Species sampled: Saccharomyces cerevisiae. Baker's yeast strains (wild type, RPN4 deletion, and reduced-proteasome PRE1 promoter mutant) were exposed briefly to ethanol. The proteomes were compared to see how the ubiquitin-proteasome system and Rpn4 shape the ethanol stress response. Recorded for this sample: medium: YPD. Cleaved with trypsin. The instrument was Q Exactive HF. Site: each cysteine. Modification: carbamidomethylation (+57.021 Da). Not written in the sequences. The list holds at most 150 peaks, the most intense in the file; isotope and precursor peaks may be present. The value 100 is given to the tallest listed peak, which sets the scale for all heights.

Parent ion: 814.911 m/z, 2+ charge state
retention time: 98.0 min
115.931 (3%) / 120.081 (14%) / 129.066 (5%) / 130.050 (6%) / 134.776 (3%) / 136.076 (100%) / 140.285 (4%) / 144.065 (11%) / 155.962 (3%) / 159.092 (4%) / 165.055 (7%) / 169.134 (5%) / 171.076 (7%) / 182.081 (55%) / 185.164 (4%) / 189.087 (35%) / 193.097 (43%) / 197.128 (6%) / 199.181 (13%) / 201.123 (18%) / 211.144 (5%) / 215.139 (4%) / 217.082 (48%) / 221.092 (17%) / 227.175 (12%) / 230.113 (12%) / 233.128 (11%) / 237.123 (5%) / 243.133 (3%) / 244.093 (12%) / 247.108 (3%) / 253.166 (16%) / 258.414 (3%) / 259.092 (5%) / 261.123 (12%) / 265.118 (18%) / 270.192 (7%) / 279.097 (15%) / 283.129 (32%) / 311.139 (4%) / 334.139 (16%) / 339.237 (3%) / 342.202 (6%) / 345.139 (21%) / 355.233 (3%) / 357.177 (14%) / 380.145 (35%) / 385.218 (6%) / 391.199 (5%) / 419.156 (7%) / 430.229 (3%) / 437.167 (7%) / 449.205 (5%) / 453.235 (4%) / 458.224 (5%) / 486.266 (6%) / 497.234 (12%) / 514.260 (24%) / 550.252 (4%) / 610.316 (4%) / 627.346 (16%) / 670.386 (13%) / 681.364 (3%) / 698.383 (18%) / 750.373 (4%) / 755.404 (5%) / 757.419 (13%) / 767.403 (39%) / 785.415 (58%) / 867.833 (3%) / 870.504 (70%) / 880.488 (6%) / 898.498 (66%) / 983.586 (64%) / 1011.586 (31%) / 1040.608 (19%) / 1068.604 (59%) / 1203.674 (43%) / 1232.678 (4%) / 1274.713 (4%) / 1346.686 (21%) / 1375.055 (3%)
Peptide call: LRDELASLLGYDTY (99%)
PTMs: none | Molecular formula: C73H113N17O25 | Calculated monoisotopic mass: 1627.8094 Da | Explained intensity: 76% | Bonds covered: 11 of 13 | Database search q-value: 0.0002 | From protein: Saccharolysin (PRD1, P25375) | Position in protein: 284-297 | Protein's organism: Saccharomyces cerevisiae | Observed mass: 1627.807 Da | Order not fixed by the main ion series: L1-R2, Y11-D12
Fragment ions: 136.076 is Y immonium; 182.081 is y1; 189.087 is internal DT-28; 193.097 is internal GY-28; 199.181 is internal LL-28; 201.123 is internal SL; 215.139 is internal EL-28; 217.082 is internal DT; 221.092 is internal GY; 227.175 is internal LL; 243.133 is internal EL; 253.166 is b2-17; 265.118 is y2-18; 270.192 is b2; 279.097 is internal YD; 283.129 is y2; 380.145 is y3-18; 385.218 is b3; 437.167 is internal GYDT; 449.205 is internal LGYD; 486.266 is a4; 497.234 is b4-17; 514.260 is b4; 610.316 is b5-17; 627.346 is b5; 670.386 is a6; 698.383 is b6; 757.419 is a7; 767.403 is b7-18; 785.415 is b7; 870.504 is a8; 880.488 is b8-18; 898.498 is b8; 983.586 is a9; 1011.586 is b9; 1040.608 is a10; 1068.604 is b10; 1346.686 is b12